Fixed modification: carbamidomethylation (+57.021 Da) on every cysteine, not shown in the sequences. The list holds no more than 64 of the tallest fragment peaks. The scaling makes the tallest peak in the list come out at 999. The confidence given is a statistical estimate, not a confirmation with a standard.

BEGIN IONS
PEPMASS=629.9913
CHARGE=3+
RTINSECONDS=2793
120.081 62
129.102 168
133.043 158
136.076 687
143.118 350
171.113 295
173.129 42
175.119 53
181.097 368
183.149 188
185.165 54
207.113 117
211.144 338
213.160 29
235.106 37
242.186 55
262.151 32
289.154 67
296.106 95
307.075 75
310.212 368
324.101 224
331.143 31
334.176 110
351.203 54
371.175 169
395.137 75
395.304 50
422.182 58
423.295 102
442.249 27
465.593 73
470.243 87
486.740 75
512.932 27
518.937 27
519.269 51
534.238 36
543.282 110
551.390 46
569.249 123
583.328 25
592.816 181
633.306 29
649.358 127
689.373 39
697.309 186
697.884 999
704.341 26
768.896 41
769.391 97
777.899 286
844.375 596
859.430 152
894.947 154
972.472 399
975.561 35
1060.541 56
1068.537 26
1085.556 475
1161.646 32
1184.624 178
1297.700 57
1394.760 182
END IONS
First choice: VAYCPLVLKFQFCSR 99%
Modified residues: only the fixed ones; Formula: C87H134N22O21S2; Theoretical neutral mass: 1886.9535 Da; Precursor error: -0.8 ppm; Matched intensity: 87%; Bonds covered: 14 of 14
Interpreted peaks: 175.119 = y1 | 262.151 = y2 | 422.182 = y3 | 569.249 = y4 | 697.309 = y5 | 844.375 = y6 | 972.472 = y7 | 486.740 = y7++ | 1085.556 = y8 | 543.282 = y8++ | 1184.624 = y9 | 592.816 = y9++ | 1297.700 = y10 | 649.358 = y10++ | 1394.760 = y11 | 697.884 = y11++ | 777.899 = y12++ | 518.937 = y12+++ | 859.430 = y13++ | 894.947 = y14++ | 171.113 = b2 | 334.176 = b3 | 704.341 = b6 | 1068.537 = y8-NH3 | 689.373 = y11-NH3++ | 768.896 = y12-H2O++ | 769.391 = y12-NH3++ | 143.118 = a2 | 183.149 = internal PL-CO | 185.165 = internal LV-CO | 207.113 = internal AY-CO | 211.144 = internal PL | 213.160 = internal LV | 235.106 = internal AY | 242.186 = internal LK | 296.106 = internal YC-CO | 310.212 = internal PLV | 324.101 = internal YC | 371.175 = internal CPL | 395.137 = internal AYC | 423.295 = internal PLVL | 470.243 = internal CPLV | 534.238 = internal YCPL | 551.390 = internal PLVLK | 120.081 = immonium F | 133.043 = immonium C(cam) | 136.076 = immonium Y

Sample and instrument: Dissociation method: HCD. Source: synthetic peptides.